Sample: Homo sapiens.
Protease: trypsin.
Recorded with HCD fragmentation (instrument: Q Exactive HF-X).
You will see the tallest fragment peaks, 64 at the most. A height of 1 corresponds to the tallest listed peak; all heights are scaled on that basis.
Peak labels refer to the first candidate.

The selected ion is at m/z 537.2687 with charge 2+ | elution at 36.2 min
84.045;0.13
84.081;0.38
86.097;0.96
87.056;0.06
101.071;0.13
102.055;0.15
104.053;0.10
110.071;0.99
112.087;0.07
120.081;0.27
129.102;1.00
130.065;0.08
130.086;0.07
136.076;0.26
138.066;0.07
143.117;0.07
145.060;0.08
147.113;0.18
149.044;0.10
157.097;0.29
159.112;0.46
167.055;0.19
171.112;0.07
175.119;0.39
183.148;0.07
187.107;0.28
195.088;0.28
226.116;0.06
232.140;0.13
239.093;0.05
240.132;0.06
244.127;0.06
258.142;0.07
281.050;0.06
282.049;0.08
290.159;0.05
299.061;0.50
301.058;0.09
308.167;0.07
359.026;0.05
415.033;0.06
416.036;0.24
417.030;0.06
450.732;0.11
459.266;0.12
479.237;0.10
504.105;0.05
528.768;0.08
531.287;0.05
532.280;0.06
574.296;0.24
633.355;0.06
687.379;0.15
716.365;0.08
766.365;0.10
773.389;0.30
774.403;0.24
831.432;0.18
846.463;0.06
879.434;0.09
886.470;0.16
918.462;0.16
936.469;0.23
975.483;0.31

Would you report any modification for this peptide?
The answer is no.

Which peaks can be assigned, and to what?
{"175.12": "y(1) +R", "766.37": "y(6)", "879.43": "y(7) +I", "936.47": "y(8) +G", "195.09": "b(2) +HG", "308.17": "b(3) +I", "532.28": "y(4)-NH3", "290.16": "b(3)-H2O", "86.10": "immonium L/I", "87.06": "immonium N", "110.07": "immonium H", "112.09": "immonium R-NH3", "120.08": "immonium F"}

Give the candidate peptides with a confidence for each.
HGINCFINR (0.98)
Probably mixed in: VGSGSLDNLGR [z=2] - b(2) 157.10, y(2) 232.14, b(3) 244.13, y(4) 459.27, y(5) 574.30, y(6) 687.38, y(7) 774.40, y(8) 831.43, y(9) 918.46, y(10) 975.48